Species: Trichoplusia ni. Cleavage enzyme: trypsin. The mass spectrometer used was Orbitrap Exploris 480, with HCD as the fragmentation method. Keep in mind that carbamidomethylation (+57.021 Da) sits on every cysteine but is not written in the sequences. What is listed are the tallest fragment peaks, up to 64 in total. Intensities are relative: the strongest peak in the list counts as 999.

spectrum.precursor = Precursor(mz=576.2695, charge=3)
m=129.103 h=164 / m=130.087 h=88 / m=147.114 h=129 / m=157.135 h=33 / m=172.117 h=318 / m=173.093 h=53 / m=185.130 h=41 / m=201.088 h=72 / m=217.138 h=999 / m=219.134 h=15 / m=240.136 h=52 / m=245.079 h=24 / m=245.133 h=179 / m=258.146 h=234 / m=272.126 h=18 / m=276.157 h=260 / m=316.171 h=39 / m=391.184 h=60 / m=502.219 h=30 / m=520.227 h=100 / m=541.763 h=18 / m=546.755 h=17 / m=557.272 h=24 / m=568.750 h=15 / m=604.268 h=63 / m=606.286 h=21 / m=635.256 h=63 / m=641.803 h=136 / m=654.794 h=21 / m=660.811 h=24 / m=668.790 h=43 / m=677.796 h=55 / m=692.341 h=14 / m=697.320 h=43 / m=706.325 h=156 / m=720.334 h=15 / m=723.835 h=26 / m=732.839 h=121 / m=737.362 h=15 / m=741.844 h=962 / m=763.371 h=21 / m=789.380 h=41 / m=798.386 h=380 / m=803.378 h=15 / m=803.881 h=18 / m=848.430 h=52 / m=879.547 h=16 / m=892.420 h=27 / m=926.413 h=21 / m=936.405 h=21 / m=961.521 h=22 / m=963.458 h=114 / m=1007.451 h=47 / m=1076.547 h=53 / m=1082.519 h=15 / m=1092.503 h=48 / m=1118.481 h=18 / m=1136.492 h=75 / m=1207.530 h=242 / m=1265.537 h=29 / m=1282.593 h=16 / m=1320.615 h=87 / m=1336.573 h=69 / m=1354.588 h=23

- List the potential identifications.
  1. MLAEAERYKDEDEK, probability 99%

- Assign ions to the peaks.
  129.103: y1-H2O+
130.087: y1-NH3+
147.114: y1+
157.135: int(LA-CO)
173.093: int(AE-CO)
185.130: int(LA)
201.088: int(AE)
217.138: a2+
245.079: int(DE)
245.133: b2+
258.146: y2-H2O+
272.126: int(AEA)
276.157: y2+
316.171: b3+
391.184: y3+
502.219: y4-H2O+
520.227: y4+
541.763: y8++
606.286: y9++
635.256: y5+
641.803: y10++
697.320: y11-H2O++
706.325: y11++
732.839: y12-H2O++
741.844: y12++
789.380: y13-H2O++
798.386: y13++
926.413: y7+
1082.519: y8+
1282.593: y10+

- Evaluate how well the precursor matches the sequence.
  Calculated m/z: 576.2699; error: -0.7 ppm.

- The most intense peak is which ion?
  m/z 217.138 represents a2+, namely the first 2 residues (ML), charge 1+, minus CO.

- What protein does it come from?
  Heat shock protein 68-like (LOC113495560, A0A7E5VPA1), residues 516 to 529 (shared; other genes: 1).